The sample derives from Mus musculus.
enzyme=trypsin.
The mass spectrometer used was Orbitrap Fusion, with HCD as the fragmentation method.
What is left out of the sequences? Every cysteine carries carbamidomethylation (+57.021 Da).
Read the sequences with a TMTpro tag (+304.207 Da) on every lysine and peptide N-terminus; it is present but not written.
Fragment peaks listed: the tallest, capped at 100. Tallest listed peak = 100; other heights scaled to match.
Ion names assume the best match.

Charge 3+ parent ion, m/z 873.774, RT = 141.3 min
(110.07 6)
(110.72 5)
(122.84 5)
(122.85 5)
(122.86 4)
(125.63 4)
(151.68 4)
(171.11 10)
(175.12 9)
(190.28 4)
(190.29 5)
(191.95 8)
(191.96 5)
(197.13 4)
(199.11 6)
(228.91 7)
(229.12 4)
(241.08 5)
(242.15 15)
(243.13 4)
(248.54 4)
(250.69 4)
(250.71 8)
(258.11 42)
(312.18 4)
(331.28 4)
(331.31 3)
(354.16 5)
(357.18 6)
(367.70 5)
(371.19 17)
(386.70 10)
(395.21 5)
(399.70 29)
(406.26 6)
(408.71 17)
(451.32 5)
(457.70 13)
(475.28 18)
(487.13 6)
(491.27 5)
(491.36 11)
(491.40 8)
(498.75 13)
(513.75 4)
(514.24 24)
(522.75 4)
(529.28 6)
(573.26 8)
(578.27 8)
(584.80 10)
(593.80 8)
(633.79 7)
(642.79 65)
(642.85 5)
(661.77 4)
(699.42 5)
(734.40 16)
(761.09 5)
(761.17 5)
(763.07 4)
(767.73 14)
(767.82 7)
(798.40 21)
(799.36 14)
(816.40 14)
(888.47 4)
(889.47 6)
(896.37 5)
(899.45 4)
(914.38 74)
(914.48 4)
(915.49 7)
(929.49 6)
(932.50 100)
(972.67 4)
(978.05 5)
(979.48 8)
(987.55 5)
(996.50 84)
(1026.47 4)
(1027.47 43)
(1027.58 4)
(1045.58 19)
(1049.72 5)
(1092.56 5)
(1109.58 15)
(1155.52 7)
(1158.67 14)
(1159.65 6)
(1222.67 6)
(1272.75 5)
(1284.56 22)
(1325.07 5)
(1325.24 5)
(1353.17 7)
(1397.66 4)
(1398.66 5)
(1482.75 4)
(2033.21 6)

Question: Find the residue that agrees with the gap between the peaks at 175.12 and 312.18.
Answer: gap=137.06; residue=histidine (H); residue mass=137.06

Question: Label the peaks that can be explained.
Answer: imm H (110.07), y1 (175.12), y2 (312.18), int. DLQ (357.18), y6-CH4SO++ (367.70), int. LQE (371.19), y3-CH4SO (395.21), y6++ (399.70), b1 (406.26), b2-H3PO4 (475.28), y8++ (498.75), b2 (573.26), y6-CH4SO (734.40), y6 (798.40), b4 (799.36), b5-H3PO4 (816.40), b5-H2O (896.37), y7 (899.45), b5 (914.38), b6-H3PO4 (929.49), y8-CH4SO (932.50), y8-NH3 (979.48), y8 (996.50), b6 (1027.47), y9-CH4SO (1045.58), y9-NH3 (1092.56), y9 (1109.58), b7 (1155.52), y10-CH4SO (1158.67), y10 (1222.67), b8 (1284.56), b9 (1397.66), b9 isotope (1398.66)

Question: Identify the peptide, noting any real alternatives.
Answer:
- TS[+79.9663]PEDLQELLLPTPLEM[+15.9949]HR [very high, 98%]

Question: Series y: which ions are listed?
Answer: y1, y2, y6, y7, y8, y9 and y10.